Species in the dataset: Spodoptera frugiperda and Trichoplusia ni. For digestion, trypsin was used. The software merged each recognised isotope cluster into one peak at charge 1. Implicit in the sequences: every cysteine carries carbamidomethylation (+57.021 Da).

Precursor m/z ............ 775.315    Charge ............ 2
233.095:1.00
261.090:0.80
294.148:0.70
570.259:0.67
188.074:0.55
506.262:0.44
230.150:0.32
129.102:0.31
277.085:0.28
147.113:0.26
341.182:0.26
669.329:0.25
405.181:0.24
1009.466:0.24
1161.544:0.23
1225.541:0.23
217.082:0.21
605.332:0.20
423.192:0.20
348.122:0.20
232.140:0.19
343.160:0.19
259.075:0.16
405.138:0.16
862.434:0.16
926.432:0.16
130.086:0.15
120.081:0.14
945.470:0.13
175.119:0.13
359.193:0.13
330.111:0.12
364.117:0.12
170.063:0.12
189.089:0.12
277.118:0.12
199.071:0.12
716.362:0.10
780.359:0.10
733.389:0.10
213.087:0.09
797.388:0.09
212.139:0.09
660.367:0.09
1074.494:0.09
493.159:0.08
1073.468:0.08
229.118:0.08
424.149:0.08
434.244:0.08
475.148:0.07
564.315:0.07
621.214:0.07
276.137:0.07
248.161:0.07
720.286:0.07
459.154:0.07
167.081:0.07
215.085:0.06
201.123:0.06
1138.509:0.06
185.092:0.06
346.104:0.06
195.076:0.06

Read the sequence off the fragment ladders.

The neutral mass calculated from the precursor m/z 775.315 and charge 2+ is 1548.615 Da.

y ions in order from the C-terminus, measured from water plus a proton (19.018):
y1 147.113: +128.095 = K
y2 294.148: +147.035 = M(+15.99)
y3 423.192: +129.044 = E
y4 570.259: +147.067 = F
y5 669.329: +99.070 = V
y6 797.388: +128.059 = Q
y7 926.432: +129.044 = E
y8 1073.468: +147.036 = M(+15.99)
From the final y ion to the full peptide (MH+): 476.15 = a stretch that the mass alone does not identify

b ladder, starting at 1.007 for a proton, read from the N-terminus:
b2 261.090: +260.083 = maybe E + M; order not shown
b3 348.122: +87.032 = S

The complement of y 1073.468 lies 129.04 from b 348.122: E

These steps get as far as <gap 260.083>SEM(+15.99)EQVFEM(+15.99)K, leaving the gaps open.

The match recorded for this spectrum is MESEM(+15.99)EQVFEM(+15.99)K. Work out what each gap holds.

260.083 = ME (calculated 260.083)
The whole peptide comes to 1548.615 Da, against 1548.615 measured.

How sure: 85%
Alternative assignments: M(+15.99)ESEMEQVFEM(+15.99)K, 15%
Interpreted peaks under the best match: 147.11 = y1; 294.15 = y2; 423.19 = y3; 570.26 = y4; 669.33 = y5; 797.39 = y6; 926.43 = y7; 1073.47 = y8; 261.09 = b2; 348.12 = b3; 129.10 = y1-H2O; 130.09 = y1-NH3; 230.15 = y2-CH4SO; 276.14 = y2-H2O; 277.12 = y2-NH3; 359.19 = y3-CH4SO; 405.18 = y3-H2O; 506.26 = y4-CH4SO; 605.33 = y5-CH4SO; 733.39 = y6-CH4SO; 780.36 = y6-NH3; 862.43 = y7-CH4SO; 1009.47 = y8-CH4SO; 1138.51 = y9-CH4SO; 1225.54 = y10-CH4SO; 330.11 = b3-H2O; 459.15 = b4-H2O; 233.10 = a2; 189.09 = int(ES-CO); 199.07 = int(ES-H2O); 217.08 = int(ES); 259.08 = int(EM(+15.99)-H2O); 277.09 = int(EM(+15.99)); 364.12 = int(SEM(+15.99)); 493.16 = int(ESEM(+15.99)); 120.08 = F immonium